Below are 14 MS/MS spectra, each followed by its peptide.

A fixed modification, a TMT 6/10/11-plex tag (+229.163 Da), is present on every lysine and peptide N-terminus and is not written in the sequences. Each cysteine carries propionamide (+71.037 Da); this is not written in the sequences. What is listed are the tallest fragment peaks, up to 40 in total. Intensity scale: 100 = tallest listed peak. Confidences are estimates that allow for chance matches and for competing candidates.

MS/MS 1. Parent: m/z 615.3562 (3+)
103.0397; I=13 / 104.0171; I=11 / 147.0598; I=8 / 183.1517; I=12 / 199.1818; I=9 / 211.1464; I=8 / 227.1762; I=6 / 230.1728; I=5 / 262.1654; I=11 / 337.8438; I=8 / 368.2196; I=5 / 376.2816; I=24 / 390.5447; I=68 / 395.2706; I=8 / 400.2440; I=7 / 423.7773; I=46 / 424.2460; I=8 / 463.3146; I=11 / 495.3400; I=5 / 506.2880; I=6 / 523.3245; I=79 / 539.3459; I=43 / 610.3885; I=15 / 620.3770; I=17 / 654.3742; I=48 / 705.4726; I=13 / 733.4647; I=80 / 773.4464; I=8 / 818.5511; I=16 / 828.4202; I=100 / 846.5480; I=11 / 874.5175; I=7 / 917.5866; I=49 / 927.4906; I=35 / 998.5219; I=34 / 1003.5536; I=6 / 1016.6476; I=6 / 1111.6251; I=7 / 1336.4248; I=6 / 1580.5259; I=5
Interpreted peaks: 376.2816 y1 +K | 539.3459 y2 +Y | 654.3742 y3 +D | 828.4202 y4 +C | 927.4906 y5 +V | 998.5219 y6 +A | 523.3245 b3 +GHV | 262.1654 b3++ | 620.3770 b4 +P | 733.4647 b5 +L | 846.5480 b6 +I | 423.7773 b6++ | 917.5866 b7 +A | 1016.6476 b8 +V | 705.4726 a5 | 818.5511 a6 | 183.1517 int. PL-CO | 199.1818 int. LI-CO | 211.1464 int. PL | 227.1762 int. LI | 395.2706 int. PLIA | 230.1728 intact tag
Putative peptide: GHVPLIAVCDYK
Estimated confidence: high, 99%
Mods: only the fixed ones
Explained intensity: 77%
Species: Mus musculus
Measured neutral mass: 1843.047 Da

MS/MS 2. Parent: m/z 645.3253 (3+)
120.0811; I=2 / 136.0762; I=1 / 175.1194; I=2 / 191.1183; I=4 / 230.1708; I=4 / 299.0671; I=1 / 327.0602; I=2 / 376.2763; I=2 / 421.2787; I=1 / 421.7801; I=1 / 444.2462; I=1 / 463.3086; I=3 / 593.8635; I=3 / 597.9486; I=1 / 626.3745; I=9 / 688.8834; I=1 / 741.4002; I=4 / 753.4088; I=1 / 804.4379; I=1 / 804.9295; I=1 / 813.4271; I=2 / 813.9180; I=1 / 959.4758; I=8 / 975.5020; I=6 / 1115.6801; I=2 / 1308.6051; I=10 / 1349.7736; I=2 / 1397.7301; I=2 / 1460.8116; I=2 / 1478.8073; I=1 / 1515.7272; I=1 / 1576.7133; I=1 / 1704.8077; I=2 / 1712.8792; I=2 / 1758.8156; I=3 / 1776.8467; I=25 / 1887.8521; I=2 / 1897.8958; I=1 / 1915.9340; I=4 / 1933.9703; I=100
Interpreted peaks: 376.2763 y1 +K | 463.3086 y2 +S | 626.3745 y3 +Y | 741.4002 y4 +D | 975.5020 y6 +SF | 959.4758 b6 | 1308.6051 b9 +SFD | 1933.9703 precursor | 120.0811 Imm-F | 136.0762 Imm-Y | 230.1708 intact tag
Putative peptide: SQNREDSFDYSK
Estimated confidence: fairly high, 90%
Mods: only the fixed ones
Explained intensity: 67%
Species: Mus musculus
Measured neutral mass: 1932.954 Da

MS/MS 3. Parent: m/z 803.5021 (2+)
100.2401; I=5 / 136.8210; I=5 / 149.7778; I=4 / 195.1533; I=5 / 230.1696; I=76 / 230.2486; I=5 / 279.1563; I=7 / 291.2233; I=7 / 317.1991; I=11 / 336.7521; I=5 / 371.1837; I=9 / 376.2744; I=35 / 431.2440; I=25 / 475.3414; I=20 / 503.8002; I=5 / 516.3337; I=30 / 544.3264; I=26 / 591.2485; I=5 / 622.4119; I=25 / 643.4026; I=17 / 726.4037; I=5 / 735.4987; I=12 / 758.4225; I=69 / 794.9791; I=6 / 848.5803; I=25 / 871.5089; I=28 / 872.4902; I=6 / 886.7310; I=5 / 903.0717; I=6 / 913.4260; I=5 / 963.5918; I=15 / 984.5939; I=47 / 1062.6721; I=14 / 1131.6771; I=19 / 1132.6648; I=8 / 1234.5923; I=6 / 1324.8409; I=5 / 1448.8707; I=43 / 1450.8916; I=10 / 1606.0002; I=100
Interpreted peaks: 376.2744 y1 +K | 475.3414 y2 +V | 622.4119 y3 +F | 735.4987 y4 +L | 848.5803 y5 +L | 963.5918 y6 +D | 1062.6721 y7 +V | 317.1991 b1 +S | 431.2440 b2 +N | 544.3264 b3 +I | 643.4026 b4 +V | 758.4225 b5 +D | 871.5089 b6 +L | 984.5939 b7 +L | 1131.6771 b8 +F | 516.3337 a3 | 794.9791 precursor-NH3++ | 1606.0002 precursor | 230.1696 intact tag
Putative peptide: SNIVDLLFVK
Estimated confidence: high, 99%
Mods: only the fixed ones
Explained intensity: 79%
Species: Mus musculus
Measured neutral mass: 1604.990 Da

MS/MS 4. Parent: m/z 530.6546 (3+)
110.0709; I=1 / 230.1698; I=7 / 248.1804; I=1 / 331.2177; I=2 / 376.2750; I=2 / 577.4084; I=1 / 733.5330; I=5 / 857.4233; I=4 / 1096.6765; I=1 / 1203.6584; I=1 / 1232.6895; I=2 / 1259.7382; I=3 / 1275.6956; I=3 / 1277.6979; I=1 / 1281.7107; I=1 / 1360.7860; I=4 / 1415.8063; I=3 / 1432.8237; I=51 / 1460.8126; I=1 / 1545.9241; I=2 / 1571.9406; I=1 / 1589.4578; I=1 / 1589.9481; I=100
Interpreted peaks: 376.2750 y1 +K | 733.5330 y2 +K | 1096.6765 y5 +FTD | 1259.7382 y6 +Y | 331.2177 b1 +T | 857.4233 b5 | 1589.9481 precursor | 230.1698 intact tag
Putative peptide: TYFTDKK
Estimated confidence: fairly high, 90%
Mods: only the fixed ones
Explained intensity: 62%
Species: Mus musculus
Measured neutral mass: 1588.942 Da

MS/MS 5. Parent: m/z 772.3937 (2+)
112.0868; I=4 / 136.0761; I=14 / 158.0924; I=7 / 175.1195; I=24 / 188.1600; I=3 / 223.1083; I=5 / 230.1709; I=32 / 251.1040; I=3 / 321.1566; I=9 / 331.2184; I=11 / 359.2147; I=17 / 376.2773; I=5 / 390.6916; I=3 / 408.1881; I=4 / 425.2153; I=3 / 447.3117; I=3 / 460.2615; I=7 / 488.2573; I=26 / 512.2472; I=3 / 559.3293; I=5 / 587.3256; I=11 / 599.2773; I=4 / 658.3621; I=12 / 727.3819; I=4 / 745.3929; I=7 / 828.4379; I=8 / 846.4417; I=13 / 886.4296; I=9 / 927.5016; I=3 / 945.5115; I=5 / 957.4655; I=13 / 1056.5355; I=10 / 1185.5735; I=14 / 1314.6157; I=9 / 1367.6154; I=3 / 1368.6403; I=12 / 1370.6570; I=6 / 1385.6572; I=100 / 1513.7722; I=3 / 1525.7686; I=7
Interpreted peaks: 175.1195 y1 +R | 425.2153 y3 +SY | 512.2472 y4 +S | 599.2773 y5 +S | 886.4296 y8 +STV | 957.4655 y9 +A | 1056.5355 y10 +V | 1185.5735 y11 +E | 359.2147 b1 +E | 488.2573 b2 +E | 587.3256 b3 +V | 658.3621 b4 +A | 745.3929 b5 +S | 846.4417 b6 +T | 945.5115 b7 +V | 158.0924 y1-NH3 | 321.1566 y2-NH3 | 408.1881 y3-NH3 | 727.3819 b5-H2O | 828.4379 b6-H2O | 927.5016 b7-H2O | 331.2184 a1 | 460.2615 a2 | 559.3293 a3 | 223.1083 int. SY-CO | 251.1040 int. SY | 112.0868 Imm-R-NH3 | 136.0761 Imm-Y | 230.1709 intact tag
Putative peptide: EEVASTVSSSYR
Estimated confidence: high, 99%
Mods: only the fixed ones
Explained intensity: 65%
Species: Mus musculus
Measured neutral mass: 1542.773 Da

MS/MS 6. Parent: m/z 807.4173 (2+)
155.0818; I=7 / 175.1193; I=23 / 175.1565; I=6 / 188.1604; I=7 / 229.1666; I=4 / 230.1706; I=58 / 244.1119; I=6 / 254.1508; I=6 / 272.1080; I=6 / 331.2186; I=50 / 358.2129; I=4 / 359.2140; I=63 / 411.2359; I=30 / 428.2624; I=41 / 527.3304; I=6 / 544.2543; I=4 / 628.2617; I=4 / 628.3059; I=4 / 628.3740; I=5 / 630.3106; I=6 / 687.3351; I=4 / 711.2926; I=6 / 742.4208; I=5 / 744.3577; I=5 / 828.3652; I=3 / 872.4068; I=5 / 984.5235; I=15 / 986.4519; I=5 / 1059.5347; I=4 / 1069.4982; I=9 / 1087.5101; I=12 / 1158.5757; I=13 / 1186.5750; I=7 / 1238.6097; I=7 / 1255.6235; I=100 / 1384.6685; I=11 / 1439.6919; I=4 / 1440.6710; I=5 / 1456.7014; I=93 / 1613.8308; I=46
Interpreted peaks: 175.1193 y1 +R | 428.2624 y4 +PGV | 527.3304 y5 +V | 628.3740 y6 +T | 742.4208 y7 +N | 984.5235 y10 +GGQ | 1158.5757 y11 +C | 1255.6235 y12 +P | 359.2140 b1 +E | 630.3106 b3 +PC | 687.3351 b4 +G | 744.3577 b5 +G | 872.4068 b6 +Q | 986.4519 b7 +N | 1087.5101 b8 +T | 1186.5750 b9 +V | 411.2359 y4-NH3 | 1238.6097 y12-NH3 | 1069.4982 b8-H2O | 331.2186 a1 | 1613.8308 precursor | 155.0818 int. PG | 244.1119 int. PC-CO | 254.1508 int. VPG | 272.1080 int. PC | 230.1706 intact tag
Putative peptide: EPCGGQNTVPGVR
Estimated confidence: high, 99%
Mods: only the fixed ones
Explained intensity: 77%
Species: Mus musculus
Measured neutral mass: 1612.820 Da

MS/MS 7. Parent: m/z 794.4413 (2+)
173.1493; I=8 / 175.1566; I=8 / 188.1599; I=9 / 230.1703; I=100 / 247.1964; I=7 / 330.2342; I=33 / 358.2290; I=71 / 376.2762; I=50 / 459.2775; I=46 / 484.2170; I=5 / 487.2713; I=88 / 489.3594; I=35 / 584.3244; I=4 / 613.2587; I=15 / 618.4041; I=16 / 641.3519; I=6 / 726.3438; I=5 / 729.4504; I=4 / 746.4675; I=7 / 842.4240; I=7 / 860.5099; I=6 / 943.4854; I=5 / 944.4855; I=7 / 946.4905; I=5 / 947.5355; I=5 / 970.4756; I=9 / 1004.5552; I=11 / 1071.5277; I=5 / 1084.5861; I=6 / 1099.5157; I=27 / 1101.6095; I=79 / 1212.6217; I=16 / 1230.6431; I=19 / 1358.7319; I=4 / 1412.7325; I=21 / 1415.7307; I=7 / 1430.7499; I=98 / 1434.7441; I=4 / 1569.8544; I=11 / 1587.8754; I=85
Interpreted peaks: 376.2762 y1 +K | 489.3594 y2 +I | 618.4041 y3 +E | 746.4675 y4 +Q | 860.5099 y5 +N | 947.5355 y6 +S | 1004.5552 y7 +G | 1101.6095 y8 +P | 1230.6431 y9 +E | 358.2290 b1 +Q | 487.2713 b2 +E | 584.3244 b3 +P | 641.3519 b4 +G | 842.4240 b6 +SN | 970.4756 b7 +Q | 1099.5157 b8 +E | 1212.6217 b9 +I | 1084.5861 y8-NH3 | 330.2342 a1 | 459.2775 a2 | 1071.5277 a8 | 1587.8754 precursor | 484.2170 int. PGSNQ | 613.2587 int. PGSNQE | 230.1703 intact tag
Putative peptide: QEPGSNQEIK
Estimated confidence: high, 99%
Mods: only the fixed ones
Explained intensity: 79%
Measured neutral mass: 1586.868 Da

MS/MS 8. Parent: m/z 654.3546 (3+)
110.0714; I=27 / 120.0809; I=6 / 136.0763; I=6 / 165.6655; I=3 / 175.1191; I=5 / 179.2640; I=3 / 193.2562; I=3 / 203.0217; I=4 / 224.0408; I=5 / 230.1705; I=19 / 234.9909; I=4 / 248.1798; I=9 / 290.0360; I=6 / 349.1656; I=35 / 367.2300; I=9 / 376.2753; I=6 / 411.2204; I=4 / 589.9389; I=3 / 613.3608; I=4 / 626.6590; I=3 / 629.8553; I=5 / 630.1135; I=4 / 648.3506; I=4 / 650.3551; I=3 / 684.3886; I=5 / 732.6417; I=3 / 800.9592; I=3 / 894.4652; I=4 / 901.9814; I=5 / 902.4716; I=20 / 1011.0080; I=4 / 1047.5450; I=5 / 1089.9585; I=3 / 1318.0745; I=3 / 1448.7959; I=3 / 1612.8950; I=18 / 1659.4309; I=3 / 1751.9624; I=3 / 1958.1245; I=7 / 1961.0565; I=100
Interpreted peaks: 175.1191 y1 +R | 349.1656 y2 +C | 1047.5450 y6 | 367.2300 b1 +H | 613.3608 b3 +FV | 1612.8950 b10 | 648.3506 precursor-H2O+++ | 1961.0565 precursor | 110.0714 Imm-H | 120.0809 Imm-F | 230.1705 intact tag
Putative peptide: HFVGMLPEKDCR
Estimated confidence: fairly high, 90%
Mods: only the fixed ones
Explained intensity: 63%
Species: Mus musculus
Measured neutral mass: 1960.042 Da

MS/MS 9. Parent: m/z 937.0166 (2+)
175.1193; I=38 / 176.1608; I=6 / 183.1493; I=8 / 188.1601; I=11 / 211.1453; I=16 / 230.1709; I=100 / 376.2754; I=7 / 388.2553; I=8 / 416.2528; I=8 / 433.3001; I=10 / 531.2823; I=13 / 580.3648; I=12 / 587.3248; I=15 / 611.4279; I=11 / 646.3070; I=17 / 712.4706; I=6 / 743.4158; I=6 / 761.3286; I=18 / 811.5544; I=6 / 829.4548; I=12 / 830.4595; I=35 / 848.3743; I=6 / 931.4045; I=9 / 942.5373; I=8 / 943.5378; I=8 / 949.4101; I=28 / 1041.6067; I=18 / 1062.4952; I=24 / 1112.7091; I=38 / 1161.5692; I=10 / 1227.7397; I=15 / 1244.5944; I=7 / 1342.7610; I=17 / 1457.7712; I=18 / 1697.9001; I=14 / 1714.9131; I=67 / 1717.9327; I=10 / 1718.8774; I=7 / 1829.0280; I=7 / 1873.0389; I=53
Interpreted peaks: 175.1193 y1 +R | 611.4279 y5 | 712.4706 y6 +T | 811.5544 y7 +V | 1112.7091 y10 +STI | 1227.7397 y11 +D | 1342.7610 y12 +D | 1457.7712 y13 +D | 416.2528 b1 +W | 531.2823 b2 +D | 646.3070 b3 +D | 761.3286 b4 +D | 848.3743 b5 +S | 949.4101 b6 +T | 1062.4952 b7 +I | 1161.5692 b8 +V | 931.4045 b6-H2O | 1244.5944 b9-H2O | 388.2553 a1 | 1873.0389 precursor | 183.1493 int. PI-CO | 211.1453 int. PI | 230.1709 intact tag
Putative peptide: WDDDSTIVTPIILR
Estimated confidence: high, 99%
Mods: only the fixed ones
Explained intensity: 65%
Species: Mus musculus
Measured neutral mass: 1872.019 Da

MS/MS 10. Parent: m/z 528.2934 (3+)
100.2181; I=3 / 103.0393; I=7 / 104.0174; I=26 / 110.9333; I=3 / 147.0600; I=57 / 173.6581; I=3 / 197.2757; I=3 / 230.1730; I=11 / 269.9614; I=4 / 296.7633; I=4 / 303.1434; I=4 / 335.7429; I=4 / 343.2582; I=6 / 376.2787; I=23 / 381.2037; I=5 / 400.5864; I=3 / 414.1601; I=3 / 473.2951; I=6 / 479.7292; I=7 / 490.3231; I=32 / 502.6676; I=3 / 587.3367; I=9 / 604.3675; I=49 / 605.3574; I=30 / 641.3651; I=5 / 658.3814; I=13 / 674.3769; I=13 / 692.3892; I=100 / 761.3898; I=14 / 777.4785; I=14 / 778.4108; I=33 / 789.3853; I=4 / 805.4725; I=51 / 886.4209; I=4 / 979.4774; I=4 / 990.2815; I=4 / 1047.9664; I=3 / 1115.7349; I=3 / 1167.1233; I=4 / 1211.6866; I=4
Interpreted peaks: 376.2787 y1 +K | 604.3675 y3 +NN | 778.4108 y4 +C | 343.2582 b1 +L | 490.3231 b2 +F | 605.3574 b3 +D | 692.3892 b4 +S | 805.4725 b5 +I | 473.2951 y2-NH3 | 761.3898 y4-NH3 | 381.2037 y4-NH3++ | 587.3367 b3-H2O | 674.3769 b4-H2O | 777.4785 a5 | 230.1730 intact tag
Putative peptide: LFDSICNNK
Estimated confidence: high, 99%
Mods: only the fixed ones
Explained intensity: 68%
Measured neutral mass: 1581.858 Da

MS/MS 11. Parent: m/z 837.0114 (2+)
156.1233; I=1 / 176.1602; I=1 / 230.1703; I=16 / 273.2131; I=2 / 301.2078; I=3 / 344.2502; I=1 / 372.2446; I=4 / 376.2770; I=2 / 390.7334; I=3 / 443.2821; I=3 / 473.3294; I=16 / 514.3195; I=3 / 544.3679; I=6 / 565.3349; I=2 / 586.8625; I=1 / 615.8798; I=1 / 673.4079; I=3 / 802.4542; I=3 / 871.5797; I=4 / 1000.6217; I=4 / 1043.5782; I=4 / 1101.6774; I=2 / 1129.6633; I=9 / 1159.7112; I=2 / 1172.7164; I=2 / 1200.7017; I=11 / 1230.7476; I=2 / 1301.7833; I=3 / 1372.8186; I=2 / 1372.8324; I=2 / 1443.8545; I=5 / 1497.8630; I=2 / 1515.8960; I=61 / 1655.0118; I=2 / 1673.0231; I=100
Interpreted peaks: 376.2770 y1 +K | 473.3294 y2 +P | 544.3679 y3 +A | 673.4079 y4 +E | 802.4542 y5 +E | 1159.7112 y6 +K | 1230.7476 y7 +A | 615.8798 y7++ | 1301.7833 y8 +A | 1372.8186 y9 +A | 301.2078 b1 +A | 372.2446 b2 +A | 443.2821 b3 +A | 514.3195 b4 +A | 871.5797 b5 +K | 1000.6217 b6 +E | 1129.6633 b7 +E | 565.3349 b7++ | 1200.7017 b8 +A | 273.2131 a1 | 344.2502 a2 | 1673.0231 precursor | 230.1703 intact tag
Putative peptide: AAAAKEEAPK
Estimated confidence: high, 99%
Mods: only the fixed ones
Explained intensity: 70%
Species: Mus musculus
Measured neutral mass: 1672.008 Da

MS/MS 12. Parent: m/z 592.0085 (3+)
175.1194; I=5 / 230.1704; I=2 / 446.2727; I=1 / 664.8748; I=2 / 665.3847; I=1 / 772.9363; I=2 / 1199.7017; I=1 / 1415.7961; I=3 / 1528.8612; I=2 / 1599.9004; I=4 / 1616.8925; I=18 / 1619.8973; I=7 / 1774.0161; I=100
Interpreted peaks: 175.1194 y1 +R | 446.2727 y4 +SLA | 1199.7017 b7 | 664.8748 b8++ +E | 1528.8612 b10 +SL | 1599.9004 b11 +A | 1774.0161 precursor | 230.1704 intact tag
Putative peptide: EGSPLKEESLAR
Estimated confidence: fairly high, 90%
Mods: only the fixed ones
Explained intensity: 79%
Species: Mus musculus
Measured neutral mass: 1773.004 Da

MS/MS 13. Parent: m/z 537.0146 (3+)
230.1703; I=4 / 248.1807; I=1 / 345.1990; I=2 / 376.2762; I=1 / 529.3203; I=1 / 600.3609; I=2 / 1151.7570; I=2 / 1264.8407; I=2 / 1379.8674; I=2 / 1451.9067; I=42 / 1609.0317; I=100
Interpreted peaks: 376.2762 y1 +K | 1151.7570 y6 | 1264.8407 y7 +I | 345.1990 b1 +D | 529.3203 b3 +IA | 600.3609 b4 +A | 1609.0317 precursor | 230.1703 intact tag
Putative peptide: DIAAYIKK
Estimated confidence: fairly high, 90%
Mods: only the fixed ones
Explained intensity: 72%
Species: Mus musculus
Measured neutral mass: 1608.022 Da

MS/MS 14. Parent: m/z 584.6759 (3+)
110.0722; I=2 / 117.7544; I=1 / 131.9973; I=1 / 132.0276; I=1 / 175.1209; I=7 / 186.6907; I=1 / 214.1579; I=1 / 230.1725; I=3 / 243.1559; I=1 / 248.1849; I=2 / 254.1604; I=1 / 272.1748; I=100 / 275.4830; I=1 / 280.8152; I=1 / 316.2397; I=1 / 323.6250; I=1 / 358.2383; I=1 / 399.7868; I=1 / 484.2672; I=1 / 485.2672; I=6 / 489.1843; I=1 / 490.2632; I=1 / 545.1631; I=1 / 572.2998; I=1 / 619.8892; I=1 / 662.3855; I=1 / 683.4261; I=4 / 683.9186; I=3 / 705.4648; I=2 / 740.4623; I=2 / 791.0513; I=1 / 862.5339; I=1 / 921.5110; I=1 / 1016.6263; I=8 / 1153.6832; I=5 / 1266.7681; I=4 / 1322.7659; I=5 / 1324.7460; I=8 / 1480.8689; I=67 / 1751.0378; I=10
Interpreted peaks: 175.1209 y1 +R | 272.1748 y2 +P | 1016.6263 b5 | 1153.6832 b6 +H | 1266.7681 b7 +I | 683.4261 b8++ +V | 1480.8689 b9 +D | 110.0722 Imm-H | 230.1725 intact tag
Putative peptide: QSVKDHIVDPR
Estimated confidence: fairly high, 95%
Mods: only the fixed ones
Explained intensity: 76%
Species: Mus musculus
Measured neutral mass: 1751.006 Da

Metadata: In terms of species, the sample is from Mus musculus. Protein cleavage by trypsin. Instrument | LTQ Orbitrap Velos. Fragment peaks have been charge-reduced to 1+ wherever their charge could be determined.